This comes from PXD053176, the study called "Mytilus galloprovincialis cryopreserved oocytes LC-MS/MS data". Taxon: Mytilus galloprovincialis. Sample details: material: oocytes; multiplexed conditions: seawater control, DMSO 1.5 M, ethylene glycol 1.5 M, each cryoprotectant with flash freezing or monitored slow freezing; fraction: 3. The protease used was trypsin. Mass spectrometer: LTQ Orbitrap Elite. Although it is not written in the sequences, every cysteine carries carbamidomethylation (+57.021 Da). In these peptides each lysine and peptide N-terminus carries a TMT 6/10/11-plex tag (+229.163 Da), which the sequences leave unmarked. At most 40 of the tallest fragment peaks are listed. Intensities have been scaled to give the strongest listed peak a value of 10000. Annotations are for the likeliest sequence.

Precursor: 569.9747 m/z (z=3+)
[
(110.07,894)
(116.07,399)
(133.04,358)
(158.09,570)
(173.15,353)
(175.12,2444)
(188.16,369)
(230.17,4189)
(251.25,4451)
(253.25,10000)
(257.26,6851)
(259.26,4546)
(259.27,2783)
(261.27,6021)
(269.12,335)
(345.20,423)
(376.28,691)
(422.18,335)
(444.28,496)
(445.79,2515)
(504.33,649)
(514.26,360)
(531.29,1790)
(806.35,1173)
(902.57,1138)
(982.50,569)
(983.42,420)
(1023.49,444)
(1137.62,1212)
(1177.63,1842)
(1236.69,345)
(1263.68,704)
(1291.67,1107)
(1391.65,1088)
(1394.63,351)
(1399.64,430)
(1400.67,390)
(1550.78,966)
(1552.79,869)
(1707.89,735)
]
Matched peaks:
  175.12 y1
  531.29 y4
  806.35 y6
  902.57 b4
  1177.63 b6
  1291.67 b7
  158.09 y1-NH3
  514.26 y4-NH3
  1263.68 a7
  133.04 imm C(cam)
  230.17 intact tag
Best hit: TKVDCDNLER (confidence 90%)
Modifications: only the fixed ones
Elemental formula: C65[13C]8H124N18[15N]2O24S
Precursor error: -0.3 ppm
Backbone bonds with an ion: 4 of 9
Protein: ATP-dependent RNA helicase DDX1 (MGAL_10B094337, A0A8B6GJL8)
Position in protein: 10-19
Observed mass: 1706.902 Da
Order not shown by the fragments: T1-D4, C5-D6, L8-E9